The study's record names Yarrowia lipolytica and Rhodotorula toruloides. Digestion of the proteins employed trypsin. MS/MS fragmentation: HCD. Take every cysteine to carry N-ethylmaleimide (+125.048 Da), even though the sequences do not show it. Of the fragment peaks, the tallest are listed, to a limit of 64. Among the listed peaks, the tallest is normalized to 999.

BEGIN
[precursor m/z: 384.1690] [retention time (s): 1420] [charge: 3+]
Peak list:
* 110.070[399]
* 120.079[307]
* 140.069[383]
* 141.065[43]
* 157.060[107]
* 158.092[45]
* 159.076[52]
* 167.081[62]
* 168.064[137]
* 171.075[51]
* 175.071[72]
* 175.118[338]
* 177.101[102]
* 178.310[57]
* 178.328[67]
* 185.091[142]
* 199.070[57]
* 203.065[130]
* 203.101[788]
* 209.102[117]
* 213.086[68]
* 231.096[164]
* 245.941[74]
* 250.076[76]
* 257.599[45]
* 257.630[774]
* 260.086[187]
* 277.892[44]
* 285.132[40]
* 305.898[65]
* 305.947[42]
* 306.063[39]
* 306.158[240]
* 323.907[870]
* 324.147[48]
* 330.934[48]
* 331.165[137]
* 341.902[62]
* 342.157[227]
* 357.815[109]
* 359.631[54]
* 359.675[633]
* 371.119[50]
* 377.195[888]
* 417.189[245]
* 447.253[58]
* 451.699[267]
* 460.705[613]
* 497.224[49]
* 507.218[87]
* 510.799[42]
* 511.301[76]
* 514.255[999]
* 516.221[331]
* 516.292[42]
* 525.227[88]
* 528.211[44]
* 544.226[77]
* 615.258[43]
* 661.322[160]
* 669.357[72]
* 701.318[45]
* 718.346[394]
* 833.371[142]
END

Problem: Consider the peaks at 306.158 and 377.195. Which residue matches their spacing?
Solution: With a residue mass of 71.037, alanine (A) matches the gap of 71.037.

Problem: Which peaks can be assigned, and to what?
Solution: 175.118 -> y1; 306.158 -> y2; 377.195 -> y3; 514.255 -> y4; 257.630 -> y4++; 661.322 -> y5; 331.165 -> y5++; 718.346 -> y6; 359.675 -> y6++; 833.371 -> y7; 417.189 -> y7++; 460.705 -> y8++; 525.227 -> y9++; 231.096 -> b2; 158.092 -> y1-NH3; 497.224 -> y4-NH3; 701.318 -> y6-NH3; 451.699 -> y8-H2O++; 516.221 -> y9-H2O++; 213.086 -> b2-H2O; 203.101 -> a2; 175.071 -> int. SN(+0.98)-CO; 203.065 -> int. SN(+0.98); 209.102 -> int. HA; 260.086 -> int. SN(+0.98)G; 285.132 -> int. FH; 342.157 -> int. GFH; 110.070 -> Imm-H; 120.079 -> Imm-F

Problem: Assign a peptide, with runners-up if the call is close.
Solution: TESN(+0.98)GFHAMR (0.99)

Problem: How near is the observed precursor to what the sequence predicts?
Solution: A theoretical m/z of 384.1697 puts the error at -1.9 ppm.